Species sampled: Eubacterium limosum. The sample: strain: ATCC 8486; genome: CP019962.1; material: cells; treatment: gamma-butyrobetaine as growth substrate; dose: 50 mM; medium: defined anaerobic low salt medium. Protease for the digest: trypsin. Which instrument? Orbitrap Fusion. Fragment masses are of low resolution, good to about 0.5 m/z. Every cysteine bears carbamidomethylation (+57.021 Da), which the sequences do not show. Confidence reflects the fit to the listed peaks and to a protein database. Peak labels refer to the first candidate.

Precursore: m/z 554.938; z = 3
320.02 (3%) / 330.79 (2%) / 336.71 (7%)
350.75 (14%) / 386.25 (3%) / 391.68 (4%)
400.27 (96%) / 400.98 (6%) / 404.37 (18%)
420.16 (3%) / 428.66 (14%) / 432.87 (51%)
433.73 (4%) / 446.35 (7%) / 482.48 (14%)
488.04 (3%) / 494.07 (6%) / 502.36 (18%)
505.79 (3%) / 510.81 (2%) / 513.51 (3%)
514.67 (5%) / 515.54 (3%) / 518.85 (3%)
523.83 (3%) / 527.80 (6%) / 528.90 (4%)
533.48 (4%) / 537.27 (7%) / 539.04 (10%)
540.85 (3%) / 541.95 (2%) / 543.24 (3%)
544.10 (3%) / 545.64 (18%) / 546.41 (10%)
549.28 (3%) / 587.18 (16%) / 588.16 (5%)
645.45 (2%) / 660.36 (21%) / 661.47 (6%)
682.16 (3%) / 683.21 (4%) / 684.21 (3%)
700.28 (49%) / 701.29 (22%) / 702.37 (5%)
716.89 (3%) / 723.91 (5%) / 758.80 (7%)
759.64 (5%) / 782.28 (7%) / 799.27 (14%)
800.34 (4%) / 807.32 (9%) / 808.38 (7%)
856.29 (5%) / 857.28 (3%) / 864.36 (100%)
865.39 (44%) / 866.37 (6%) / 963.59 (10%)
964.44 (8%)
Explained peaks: 446.35 y4 | 660.36 y6 +DV | 807.32 y7 +F | 404.37 y7++ | 864.36 y8 +G | 432.87 y8++ | 963.59 y9 +V | 482.48 y9++ | 539.04 y10++ +L | 716.89 y13++ +QNN | 587.18 b5 | 700.28 b6 +L | 350.75 b6++ | 799.27 b7 +V | 400.27 b7++ | 856.29 b8 +G | 428.66 b8++ | 502.36 b9++ +F | 588.16 b5 iso1 | 661.47 y6 iso1 | 701.29 b6 iso1 | 800.34 b7 iso1 | 857.28 b8 iso1 | 865.39 y8 iso1 | 964.44 y9 iso1
Proposed sequence: DDQNNLVGFDVDLAK [0.99]
Calculated mass: 1661.7897 Da | Cleavages seen: 7 of 14 | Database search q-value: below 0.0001 | Residues the ladder does not order: Q3-N5, D10-V11, D12-K15